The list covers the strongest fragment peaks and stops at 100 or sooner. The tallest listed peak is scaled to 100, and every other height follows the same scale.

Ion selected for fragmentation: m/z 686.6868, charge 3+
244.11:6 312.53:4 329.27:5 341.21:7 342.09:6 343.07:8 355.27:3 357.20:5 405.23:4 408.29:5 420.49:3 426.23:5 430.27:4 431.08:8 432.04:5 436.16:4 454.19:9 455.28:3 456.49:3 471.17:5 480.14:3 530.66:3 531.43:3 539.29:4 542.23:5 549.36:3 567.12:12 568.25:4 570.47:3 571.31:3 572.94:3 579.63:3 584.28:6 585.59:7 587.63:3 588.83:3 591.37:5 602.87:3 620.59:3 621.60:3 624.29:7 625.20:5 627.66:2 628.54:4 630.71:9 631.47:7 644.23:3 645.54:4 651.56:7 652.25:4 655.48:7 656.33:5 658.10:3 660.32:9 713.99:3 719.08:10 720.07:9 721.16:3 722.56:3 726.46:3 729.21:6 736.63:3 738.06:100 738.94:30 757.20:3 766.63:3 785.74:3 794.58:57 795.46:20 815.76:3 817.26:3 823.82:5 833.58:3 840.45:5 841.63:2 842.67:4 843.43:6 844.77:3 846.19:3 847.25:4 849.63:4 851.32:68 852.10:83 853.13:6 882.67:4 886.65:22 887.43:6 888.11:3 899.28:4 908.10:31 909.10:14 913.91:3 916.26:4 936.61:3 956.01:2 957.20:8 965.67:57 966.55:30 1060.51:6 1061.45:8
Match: GADLNLVDSLGYNALHYSK(+8)
Reliability: 99%
PTMs: a heavy SILAC label on K19
Molecular formula: C85[13C]6H140N22[15N]2O30
Calculated monoisotopic mass: 2057.0309 Da
Explained intensity: 42%
Bonds covered: 11 of 18
Source protein: Ankycorbin (RAI14, Q9P0K7)
Protein's organism: Homo sapiens
Precursor neutral mass: 2057.039 Da
Assignments: 244.11 (b3) | 357.20 (b4) | 405.23 (y3) | 454.19 (b5-NH3) | 455.28 (b5-NH3 isotope) | 471.17 (b5) | 542.23 (y4) | 584.28 (b6) | 630.71 (y11^2) | 726.46 (y6) | 738.06 (y13^2) | 794.58 (y14^2) | 840.45 (y7) | 841.63 (y7 isotope) | 851.32 (y15^2) | 908.10 (y16^2) | 965.67 (y17^2) | 1060.51 (y9)

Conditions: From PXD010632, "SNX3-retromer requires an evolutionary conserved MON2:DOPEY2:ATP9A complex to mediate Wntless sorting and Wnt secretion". The biological source of the sample is Homo sapiens. Sample conditions: strain: RPE-1; material: cell lysate; extract: GFP nanotrap immunoprecipitation; silac channels: GFP (light), GFP-SNX3 (medium), GFP-SNX12 (heavy). Digestion of the proteins employed trypsin. Instrument and fragmentation method: LTQ Orbitrap Velos, CID. Fragment masses are of low resolution, good to about 0.5 m/z.